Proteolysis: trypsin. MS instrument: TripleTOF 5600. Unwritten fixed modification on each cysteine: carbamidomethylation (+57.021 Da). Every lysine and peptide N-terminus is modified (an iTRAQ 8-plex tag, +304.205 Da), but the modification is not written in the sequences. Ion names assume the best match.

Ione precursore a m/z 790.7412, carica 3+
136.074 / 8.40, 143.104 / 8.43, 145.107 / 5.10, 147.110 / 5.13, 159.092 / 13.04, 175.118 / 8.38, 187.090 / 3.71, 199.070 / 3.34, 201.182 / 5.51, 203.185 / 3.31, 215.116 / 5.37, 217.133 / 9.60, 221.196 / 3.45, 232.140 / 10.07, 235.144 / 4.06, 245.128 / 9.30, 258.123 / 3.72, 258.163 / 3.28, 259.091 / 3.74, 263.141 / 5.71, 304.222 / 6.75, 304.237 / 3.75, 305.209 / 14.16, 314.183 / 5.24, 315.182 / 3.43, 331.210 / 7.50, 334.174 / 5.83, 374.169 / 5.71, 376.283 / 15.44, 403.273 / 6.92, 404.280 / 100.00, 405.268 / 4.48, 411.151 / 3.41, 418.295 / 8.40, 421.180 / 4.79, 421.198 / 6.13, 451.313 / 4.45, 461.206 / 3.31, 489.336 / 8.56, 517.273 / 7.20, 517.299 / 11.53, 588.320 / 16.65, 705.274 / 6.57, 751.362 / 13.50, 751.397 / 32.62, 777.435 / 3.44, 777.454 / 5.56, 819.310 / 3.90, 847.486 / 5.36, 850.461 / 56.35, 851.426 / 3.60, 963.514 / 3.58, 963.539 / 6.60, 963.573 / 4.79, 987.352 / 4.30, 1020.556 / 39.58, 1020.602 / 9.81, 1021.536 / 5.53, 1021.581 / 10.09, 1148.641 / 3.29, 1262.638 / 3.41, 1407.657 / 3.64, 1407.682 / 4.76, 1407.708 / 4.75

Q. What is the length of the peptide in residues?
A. A total of 18 residues.

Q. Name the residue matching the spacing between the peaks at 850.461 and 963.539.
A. Peak-to-peak difference 113.078; matches leucine or isoleucine (L/I), residue mass 113.084.

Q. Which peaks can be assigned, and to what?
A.
y1+ +R	175.118
y2+ +G	232.140
y3+ +V	331.210
y5+ +AW	588.320
y6+ +Y	751.397
y7+ +V	850.461
y8+ +I	963.539
y9+ +G	1020.556
y10+ +Q	1148.641
b1+ +V	404.280
b4+ +PFE	777.454
b10+	1407.657
y2-NH3+	215.116
y3-NH3+	314.183
a1+	376.283
int. PF-CO	217.133
int. VY-CO	235.144
int. PF	245.128
int. AW	258.123
int. VY	263.141
int. VYA	334.174
int. PFE	374.169
int. PFES	461.206
int. PFESED	705.274
immonium Y	136.074
immonium W	159.092

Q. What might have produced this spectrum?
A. VPFESEDNQGIVYAWVGR
Confidence in the match: 99%
Other possibilities: none

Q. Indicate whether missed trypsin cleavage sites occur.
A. None.

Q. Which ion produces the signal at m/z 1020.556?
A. m/z 1020.556 is identified as y9+, representing the last 9 residues (GIVYAWVGR), charge 1+.